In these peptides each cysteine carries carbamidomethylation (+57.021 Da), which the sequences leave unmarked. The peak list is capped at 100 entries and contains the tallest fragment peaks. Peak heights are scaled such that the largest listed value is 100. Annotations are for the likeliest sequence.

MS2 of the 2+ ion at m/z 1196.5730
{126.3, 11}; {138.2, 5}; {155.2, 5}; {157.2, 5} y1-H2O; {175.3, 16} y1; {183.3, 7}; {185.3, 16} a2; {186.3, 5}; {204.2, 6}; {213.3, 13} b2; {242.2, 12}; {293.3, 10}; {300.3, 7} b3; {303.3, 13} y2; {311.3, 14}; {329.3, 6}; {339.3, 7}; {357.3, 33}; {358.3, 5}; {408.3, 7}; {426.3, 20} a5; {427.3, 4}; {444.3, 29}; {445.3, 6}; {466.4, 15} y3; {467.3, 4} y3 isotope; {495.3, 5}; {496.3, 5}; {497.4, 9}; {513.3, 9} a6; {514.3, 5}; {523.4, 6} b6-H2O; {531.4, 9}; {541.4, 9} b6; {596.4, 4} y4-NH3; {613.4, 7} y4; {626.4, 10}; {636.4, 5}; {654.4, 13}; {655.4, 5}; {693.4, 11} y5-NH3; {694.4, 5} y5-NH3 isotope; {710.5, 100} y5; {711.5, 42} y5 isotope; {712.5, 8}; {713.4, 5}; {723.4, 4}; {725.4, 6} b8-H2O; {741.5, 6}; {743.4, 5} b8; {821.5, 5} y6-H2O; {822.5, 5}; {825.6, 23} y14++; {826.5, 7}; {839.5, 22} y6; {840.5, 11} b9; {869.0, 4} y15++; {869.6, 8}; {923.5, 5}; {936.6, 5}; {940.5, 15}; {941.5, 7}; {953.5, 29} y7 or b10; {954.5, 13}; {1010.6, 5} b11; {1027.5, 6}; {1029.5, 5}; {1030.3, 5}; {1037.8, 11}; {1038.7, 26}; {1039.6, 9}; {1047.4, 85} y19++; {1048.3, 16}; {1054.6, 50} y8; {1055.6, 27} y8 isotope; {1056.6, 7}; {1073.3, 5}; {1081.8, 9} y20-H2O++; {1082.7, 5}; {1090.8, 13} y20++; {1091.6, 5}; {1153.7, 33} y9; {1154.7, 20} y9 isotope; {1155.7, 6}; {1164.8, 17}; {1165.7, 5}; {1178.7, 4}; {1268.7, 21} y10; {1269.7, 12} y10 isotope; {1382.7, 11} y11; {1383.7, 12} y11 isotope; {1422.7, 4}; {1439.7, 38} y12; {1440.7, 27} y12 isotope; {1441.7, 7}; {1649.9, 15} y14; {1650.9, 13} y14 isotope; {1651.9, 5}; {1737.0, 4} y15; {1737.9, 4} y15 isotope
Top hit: VLSPGSDSPIGNDVTNEPFYQR - very strong, 99%
Elemental formula: C104H158N28O37; Matched intensity: 63%; Bonds covered: 17 of 21; From protein: VWFA domain-containing protein (A0A913YL33); Taxon: Exaiptasia diaphana; Neutral mass: 2391.131 Da; Order taken from the database: V1-L2, P4-S6, T15-N16

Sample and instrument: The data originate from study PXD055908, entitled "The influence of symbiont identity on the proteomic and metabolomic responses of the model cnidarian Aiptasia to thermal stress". Species: Exaiptasia diaphana. Sample conditions: material: host tissue fraction (symbionts removed). Proteolysis was carried out with trypsin. Acquired on Orbitrap Fusion Lumos with HCD. Fragments were measured at unit resolution, so match them within 0.5 m/z.